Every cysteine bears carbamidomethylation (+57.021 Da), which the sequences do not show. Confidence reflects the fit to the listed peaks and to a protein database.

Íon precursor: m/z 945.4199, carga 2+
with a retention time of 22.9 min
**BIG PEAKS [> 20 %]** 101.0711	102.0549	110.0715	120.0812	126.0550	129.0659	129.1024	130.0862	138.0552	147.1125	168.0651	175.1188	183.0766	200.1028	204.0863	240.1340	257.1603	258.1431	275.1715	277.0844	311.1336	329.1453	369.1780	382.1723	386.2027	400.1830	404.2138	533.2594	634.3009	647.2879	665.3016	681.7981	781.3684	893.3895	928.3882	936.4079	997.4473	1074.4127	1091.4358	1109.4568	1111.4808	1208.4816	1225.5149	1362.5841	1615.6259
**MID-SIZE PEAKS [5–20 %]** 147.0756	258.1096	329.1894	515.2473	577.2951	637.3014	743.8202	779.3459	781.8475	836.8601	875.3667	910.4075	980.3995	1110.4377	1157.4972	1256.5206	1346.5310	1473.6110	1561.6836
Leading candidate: EAQAQHNNSEFTEEQK
Conf.: 99%
Mods: none
Theoretical neutral mass: 1888.8187 Da
Precursor error: +3.4 ppm
Share of listed intensity explained: 77%
Backbone bonds with an ion: 13 of 15
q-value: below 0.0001
Protein's organism: Homo sapiens
Stretches of unproven order: E1-Q3
Fragment annotation: imm. Q (101.0711) | a1 (102.0549) | imm. H (110.0715) | imm. F (120.0812) | y1-H2O (129.1024) | y1-NH3 (130.0862) | y1 (147.1125) | b2-H2O (183.0766) | int AQ (200.1028) | y2-H2O (257.1603) | int EQ (258.1096) | y2-NH3 (258.1431) | y2 (275.1715) | b3-H2O (311.1336) | b3 (329.1453) | b4-H2O (382.1723) | y3-H2O (386.2027) | b4 (400.1830) | y3 (404.2138) | y4-H2O (515.2473) | y4 (533.2594) | y5 (634.3009) | a6 (637.3014) | b6-H2O (647.2879) | b6 (665.3016) | y11++ (681.7981) | b13++ (743.8202) | b7 (779.3459) | y6 (781.3684) | y14-NH3++ (836.8601) | b8-H2O (875.3667) | b8 (893.3895) | y7 (910.4075) | parent-H2O++ (936.4079) | b9 (980.3995) | y8 (997.4473) | b10-H2O (1091.4358) | b10 (1109.4568) | y9 (1111.4808) | y10 (1225.5149) | b11 (1256.5206) | y11 (1362.5841) | y12-NH3 (1473.6110) | y13 (1561.6836)

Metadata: The sample analysed here came from Homo sapiens. VCaP cells lysed in 5% SDS, trypsin digestion (S-trap), high-pH reverse phase fractionation into 6 fractions, 2 h nanoLC-MS/MS on Q Exactive Plus, label-free quantification with MaxQuant. Conditions of this sample: strain: VCaP; material: prostate cancer cell line. Proteins were subjected to digestion with trypsin. Instrument: Q Exactive Plus (fragmentation by HCD).